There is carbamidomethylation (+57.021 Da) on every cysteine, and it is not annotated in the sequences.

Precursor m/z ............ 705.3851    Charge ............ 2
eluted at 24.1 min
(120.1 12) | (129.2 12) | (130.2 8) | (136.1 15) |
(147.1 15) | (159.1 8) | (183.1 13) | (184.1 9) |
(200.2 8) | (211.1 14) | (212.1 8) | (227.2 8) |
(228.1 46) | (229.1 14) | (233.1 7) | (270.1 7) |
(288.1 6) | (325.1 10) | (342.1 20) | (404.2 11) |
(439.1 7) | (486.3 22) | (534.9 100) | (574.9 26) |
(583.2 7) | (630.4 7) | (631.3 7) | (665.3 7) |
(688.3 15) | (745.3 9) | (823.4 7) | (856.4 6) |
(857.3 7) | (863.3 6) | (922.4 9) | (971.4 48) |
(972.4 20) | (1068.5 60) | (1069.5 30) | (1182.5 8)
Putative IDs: {"LNNPPEDLISAVK": "near certain"}
Elemental formula: C62H104N16O21
Precursor mass error: -0.4 ppm
Bond coverage: 7 of 12
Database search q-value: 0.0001
Organism: Drosophila melanogaster
Neutral mass: 1408.756 Da
Ion assignments: 129.2 is y1-H2O | 147.1 is y1 | 200.2 is a2 | 211.1 is b2-NH3 | 228.1 is b2 or y2-H2O | 325.1 is b3-NH3 | 342.1 is b3 | 404.2 is y4 | 439.1 is b4 | 486.3 is y9^2 | 534.9 is y10^2 | 630.4 is y6 | 665.3 is b6 | 745.3 is y7 | 856.4 is y8-H2O | 857.3 is y8-NH3 | 971.4 is y9 | 972.4 is y9 13C | 1068.5 is y10 | 1069.5 is y10 13C | 1182.5 is y11

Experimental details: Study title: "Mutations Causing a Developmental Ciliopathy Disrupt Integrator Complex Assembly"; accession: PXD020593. The study covers Drosophila melanogaster and Homo sapiens. Sample conditions: strain: S2. Proteins were digested with trypsin. The mass spectrometer used for acquisition was Orbitrap Fusion. Fragment m/z values are accurate only to about 0.5.